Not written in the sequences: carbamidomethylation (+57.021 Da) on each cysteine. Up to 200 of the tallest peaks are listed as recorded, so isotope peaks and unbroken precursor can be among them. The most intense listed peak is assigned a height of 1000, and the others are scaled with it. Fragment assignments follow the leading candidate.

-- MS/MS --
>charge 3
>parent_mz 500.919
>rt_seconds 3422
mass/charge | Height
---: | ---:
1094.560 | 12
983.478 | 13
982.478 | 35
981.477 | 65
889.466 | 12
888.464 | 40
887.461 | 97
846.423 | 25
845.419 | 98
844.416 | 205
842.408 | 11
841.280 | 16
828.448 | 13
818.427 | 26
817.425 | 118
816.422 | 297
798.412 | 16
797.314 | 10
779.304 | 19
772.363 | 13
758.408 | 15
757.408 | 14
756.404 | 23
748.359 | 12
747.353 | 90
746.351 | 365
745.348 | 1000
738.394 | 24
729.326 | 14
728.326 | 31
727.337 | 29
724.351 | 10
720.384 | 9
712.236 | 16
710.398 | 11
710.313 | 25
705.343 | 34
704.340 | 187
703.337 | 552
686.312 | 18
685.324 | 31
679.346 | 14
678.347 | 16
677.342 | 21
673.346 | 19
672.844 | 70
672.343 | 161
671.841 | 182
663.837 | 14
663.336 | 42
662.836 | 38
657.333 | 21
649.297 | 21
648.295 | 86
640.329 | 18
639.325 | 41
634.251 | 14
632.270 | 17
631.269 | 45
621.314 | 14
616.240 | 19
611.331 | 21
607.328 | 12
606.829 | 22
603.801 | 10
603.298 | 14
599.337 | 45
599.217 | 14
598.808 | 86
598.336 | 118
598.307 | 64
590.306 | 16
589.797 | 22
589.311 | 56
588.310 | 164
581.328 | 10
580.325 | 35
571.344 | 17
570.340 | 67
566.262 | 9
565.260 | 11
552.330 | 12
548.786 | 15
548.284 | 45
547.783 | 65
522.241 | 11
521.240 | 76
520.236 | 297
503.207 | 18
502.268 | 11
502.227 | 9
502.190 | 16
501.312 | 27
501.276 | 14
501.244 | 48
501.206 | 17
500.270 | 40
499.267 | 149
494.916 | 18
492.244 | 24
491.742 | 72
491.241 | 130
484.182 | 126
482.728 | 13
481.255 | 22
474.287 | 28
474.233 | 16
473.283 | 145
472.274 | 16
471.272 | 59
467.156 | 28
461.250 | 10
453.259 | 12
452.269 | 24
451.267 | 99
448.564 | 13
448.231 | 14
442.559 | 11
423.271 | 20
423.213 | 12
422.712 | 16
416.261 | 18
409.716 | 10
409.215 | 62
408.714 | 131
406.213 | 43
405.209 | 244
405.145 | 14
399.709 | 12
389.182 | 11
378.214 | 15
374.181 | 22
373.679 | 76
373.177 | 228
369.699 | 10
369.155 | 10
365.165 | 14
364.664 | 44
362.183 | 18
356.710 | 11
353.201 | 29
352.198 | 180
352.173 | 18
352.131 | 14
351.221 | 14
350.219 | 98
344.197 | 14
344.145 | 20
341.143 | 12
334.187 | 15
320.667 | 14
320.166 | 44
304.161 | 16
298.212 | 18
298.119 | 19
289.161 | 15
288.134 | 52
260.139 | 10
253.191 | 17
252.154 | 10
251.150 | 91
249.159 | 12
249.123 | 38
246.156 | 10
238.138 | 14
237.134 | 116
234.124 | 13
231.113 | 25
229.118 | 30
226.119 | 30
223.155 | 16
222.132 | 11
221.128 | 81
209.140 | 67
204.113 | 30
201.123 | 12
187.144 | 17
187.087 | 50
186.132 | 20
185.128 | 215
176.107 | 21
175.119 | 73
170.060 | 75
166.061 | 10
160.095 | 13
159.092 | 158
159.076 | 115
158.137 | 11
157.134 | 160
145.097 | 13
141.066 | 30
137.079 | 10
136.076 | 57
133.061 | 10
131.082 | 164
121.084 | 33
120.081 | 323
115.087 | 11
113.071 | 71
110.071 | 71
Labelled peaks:
175.119,y1 +R
304.161,y2 +E
405.209,y3 +T
520.236,y4 +D
648.295,y5 +Q
745.348,y6 +P
373.177,y6++
844.416,y7 +V
422.712,y7++
981.477,y8 +H
491.241,y8++
1094.560,y9 +L
547.783,y9++
598.307,y10++ +T
671.841,y11++ +F
448.231,y11+++
159.076,b2 +GT
657.333,b6
756.404,b7 +V
502.227,y4-H2O
503.207,y4-NH3
631.269,y5-NH3
727.337,y6-H2O
728.326,y6-NH3
364.664,y6-NH3++
482.728,y8-NH3++
589.797,y10-NH3++
662.836,y11-H2O++
141.066,b2-H2O
288.134,b3-H2O
389.182,b4-H2O
639.325,b6-H2O
320.166,b6-H2O++
738.394,b7-H2O
369.699,b7-H2O++
131.082,a2
494.916,prec-H2O+++
209.140,int. HV-CO
221.128,int. TF-CO
223.155,int. LH-CO
226.119,int. PQ
231.113,int. TF-H2O
237.134,int. HV
249.123,int. TF
251.150,int. LH
334.187,int. HVP
341.143,int. PQD
350.219,int. LHV
352.198,int. TLH
451.267,int. TLHV
499.267,int. FTLH
110.071,imm H
120.081,imm F
121.084,imm F isotope
222.132,int. TF-CO isotope
238.138,int. HV isotope
252.154,int. LH isotope
320.667,b6-H2O++ isotope
351.221,int. LHV isotope
353.201,int. TLH isotope
365.165,y6-NH3++ isotope
373.679,y6++ isotope
374.181,y6++ 2nd isotope
406.213,y3 isotope
423.213,y7++ isotope
448.564,y11+++ isotope
452.269,int. TLHV isotope
491.742,y8++ isotope
492.244,y8++ 2nd isotope
500.270,int. FTLH isotope
501.276,int. FTLH 2nd isotope
521.240,y4 isotope
522.241,y4 2nd isotope
548.284,y9++ isotope
548.786,y9++ 2nd isotope
598.808,y10++ isotope
632.270,y5-NH3 isotope
640.329,b6-H2O isotope
649.297,y5 isotope
663.336,y11-H2O++ isotope
663.837,y11-H2O++ 2nd isotope
672.343,y11++ isotope
672.844,y11++ 2nd isotope
673.346,y11++ 3rd isotope
729.326,y6-NH3 isotope
746.351,y6 isotope
747.353,y6 2nd isotope
748.359,y6 3rd isotope
757.408,b7 isotope
845.419,y7 isotope
846.423,y7 2nd isotope
982.478,y8 isotope
983.478,y8 2nd isotope
Interpretation: GTFTLHVPQDTER - confident
Modifications: none
Theoretical neutral mass: 1499.7369 Da
Share of listed intensity explained: 60%
Cleavages seen: 11 of 12
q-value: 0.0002
From protein: Cartilage intermediate layer protein 1 (CILP, O75339)
Organism: Homo sapiens
Precursor neutral mass: 1499.735 Da
Stretches of unproven order: G1-T2

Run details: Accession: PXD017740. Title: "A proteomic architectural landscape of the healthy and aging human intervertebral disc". Derived from Homo sapiens. Sample conditions: material: intervertebral disc; extract: 4M guanidine hydrochloride extract, tryptic peptides; fraction: high pH reversed-phase fraction 2. Proteins were cut into peptides with trypsin. Fragmentation was carried out by HCD, with Orbitrap Fusion Lumos as the instrument.